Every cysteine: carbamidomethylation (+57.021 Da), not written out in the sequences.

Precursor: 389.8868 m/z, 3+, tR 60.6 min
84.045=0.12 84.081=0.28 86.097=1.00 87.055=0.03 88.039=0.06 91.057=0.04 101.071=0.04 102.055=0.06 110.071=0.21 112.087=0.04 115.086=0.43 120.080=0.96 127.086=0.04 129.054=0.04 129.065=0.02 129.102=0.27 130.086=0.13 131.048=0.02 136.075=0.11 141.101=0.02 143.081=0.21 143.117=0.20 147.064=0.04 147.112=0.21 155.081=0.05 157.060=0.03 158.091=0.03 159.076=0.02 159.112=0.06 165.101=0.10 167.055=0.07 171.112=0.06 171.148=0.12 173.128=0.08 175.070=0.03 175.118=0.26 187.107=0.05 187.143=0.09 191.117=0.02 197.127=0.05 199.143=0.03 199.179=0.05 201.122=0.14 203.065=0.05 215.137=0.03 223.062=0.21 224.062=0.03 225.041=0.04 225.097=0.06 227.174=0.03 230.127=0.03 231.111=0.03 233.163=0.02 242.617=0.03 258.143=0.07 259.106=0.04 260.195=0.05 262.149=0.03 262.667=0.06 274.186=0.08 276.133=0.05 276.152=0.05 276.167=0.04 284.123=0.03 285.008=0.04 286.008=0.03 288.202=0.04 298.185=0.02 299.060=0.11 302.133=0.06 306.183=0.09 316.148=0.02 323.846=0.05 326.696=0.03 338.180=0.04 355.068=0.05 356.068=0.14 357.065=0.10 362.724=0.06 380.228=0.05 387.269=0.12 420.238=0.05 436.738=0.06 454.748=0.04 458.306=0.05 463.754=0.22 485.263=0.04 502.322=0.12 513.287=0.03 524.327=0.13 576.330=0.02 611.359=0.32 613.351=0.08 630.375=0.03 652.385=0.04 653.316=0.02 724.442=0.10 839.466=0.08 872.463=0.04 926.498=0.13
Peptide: AAVSDISHLVR
Reliability: confident
Modifications: none | Monoisotopic mass: 1166.6408 Da | Precursor error: -1.9 ppm | Share of listed intensity explained: 41% | Bonds covered: 9 of 10 | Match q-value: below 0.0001 | From protein: Nuclear autoantigenic sperm protein (NASP, A0A671UQ78) | Order not fixed by the main ion series: none
Fragment assignments: y1 175.118 | y2 274.186 | y3 387.269 | y4 524.327 | y4 2+ 262.667 | y5 611.359 | y5 2+ 306.183 | y6 724.442 | y6 2+ 362.724 | y7 839.466 | y7 2+ 420.238 | y8 926.498 | y8 2+ 463.754 | y9 2+ 513.287 | b2 143.081 | y1-NH3 158.091 | y8-H2O 2+ 454.748 | a2 115.086 | int AVS 258.143 | int VSD-H2O 284.123 | int VSD 302.133 | int SDI 316.148 | int ISH 338.180 | imm. L/I 86.097 | imm. D 88.039 | imm. H 110.071 | imm. R-NH3 112.087

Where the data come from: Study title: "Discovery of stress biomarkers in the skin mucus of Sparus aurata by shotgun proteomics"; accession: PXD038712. Sample origin: Sparus aurata. Experimental condition: material: skin mucus; treatment: repeated net-handling. Enzyme: trypsin. The data come from Q Exactive.